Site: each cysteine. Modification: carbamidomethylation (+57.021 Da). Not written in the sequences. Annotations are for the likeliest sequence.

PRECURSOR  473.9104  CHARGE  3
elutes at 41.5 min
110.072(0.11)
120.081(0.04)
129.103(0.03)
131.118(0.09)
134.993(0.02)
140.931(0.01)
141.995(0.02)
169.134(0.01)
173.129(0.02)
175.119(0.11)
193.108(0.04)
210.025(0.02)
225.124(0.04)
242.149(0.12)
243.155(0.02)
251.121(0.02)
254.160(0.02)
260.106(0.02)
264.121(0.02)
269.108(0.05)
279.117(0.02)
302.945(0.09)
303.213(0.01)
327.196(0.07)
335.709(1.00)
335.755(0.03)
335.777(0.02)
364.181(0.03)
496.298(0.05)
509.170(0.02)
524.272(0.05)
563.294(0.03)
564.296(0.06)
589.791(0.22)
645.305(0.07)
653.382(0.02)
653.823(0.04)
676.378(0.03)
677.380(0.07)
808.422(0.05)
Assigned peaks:
175.119 y1 +R
303.213 y2 +K
335.709 y5(2+) +PRN
524.272 y8(2+) +FDD
589.791 y9(2+) +M
653.823 y10(2+) +Q
242.149 b2 +LQ
653.382 y5-17
327.196 y5-17(2+)
645.305 y10-17(2+)
225.124 b2-17
251.121 MF-28 internal
254.160 PR internal
260.106 QM internal
279.117 MF internal
496.298 PRNK internal
509.170 MFDD internal
120.081 imm F
243.155 b2 isotope
Sequence: LQMFDDPRNKR
Conf.: 99%
Modifications: none
Precursor error: +0.4 ppm
Bonds covered: 6 of 10

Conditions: Sampled organism(s): Homo sapiens. Sample details: strain: HEK293; material: cells; extract: FLAG immunoprecipitation. Proteins were subjected to digestion with trypsin. Fragmentation was carried out by HCD, with Q Exactive HF as the instrument.